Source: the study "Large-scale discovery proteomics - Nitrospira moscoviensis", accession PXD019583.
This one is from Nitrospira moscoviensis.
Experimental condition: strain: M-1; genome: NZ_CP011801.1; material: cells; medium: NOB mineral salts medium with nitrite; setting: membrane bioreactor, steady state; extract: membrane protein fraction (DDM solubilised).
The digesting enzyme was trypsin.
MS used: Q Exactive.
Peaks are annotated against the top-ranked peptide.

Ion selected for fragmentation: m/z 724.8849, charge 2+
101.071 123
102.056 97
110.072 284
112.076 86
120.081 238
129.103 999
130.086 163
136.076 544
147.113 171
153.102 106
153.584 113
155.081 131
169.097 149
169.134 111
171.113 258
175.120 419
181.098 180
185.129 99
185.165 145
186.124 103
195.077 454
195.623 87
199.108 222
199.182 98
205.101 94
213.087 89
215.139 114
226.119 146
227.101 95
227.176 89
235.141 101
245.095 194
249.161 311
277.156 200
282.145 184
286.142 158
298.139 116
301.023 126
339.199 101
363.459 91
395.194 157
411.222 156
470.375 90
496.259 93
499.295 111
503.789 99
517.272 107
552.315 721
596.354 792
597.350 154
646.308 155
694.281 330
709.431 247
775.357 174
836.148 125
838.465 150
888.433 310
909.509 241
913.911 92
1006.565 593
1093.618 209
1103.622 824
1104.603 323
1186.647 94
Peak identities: E immonium = 102.056; a2 = 171.113; y1 = 175.120; b2-H2O = 181.098; b2 = 199.108; b3-CH4SO = 282.145; int PAE = 298.139; int PPAE = 395.194; y8-NH3^2+ = 411.222; y5 = 499.295; y10^2+ = 503.789; y11^2+ = 552.315; y6 = 596.354; y7 = 709.431; y8 = 838.465; y9 = 909.509; y10 = 1006.565; y11 = 1103.622
Proposed sequence: TPM[Oxidation]PPAELPPVAGR, 0.99
PTMs: oxidation on M3; Formula: C64H105N17O19S; Calculated mass: 1447.7493 Da; Error: +4.1 ppm; Share of listed intensity explained: 40%; Bond coverage: 9 of 13; Source protein: Putative Peptidase M48, Ste24p (NITMOv2_0851, A0A0K2G8I6); Location: 276-289; Taxon: Nitrospira moscoviensis; Residues whose order the peaks leave open: T1-P2, P10-G13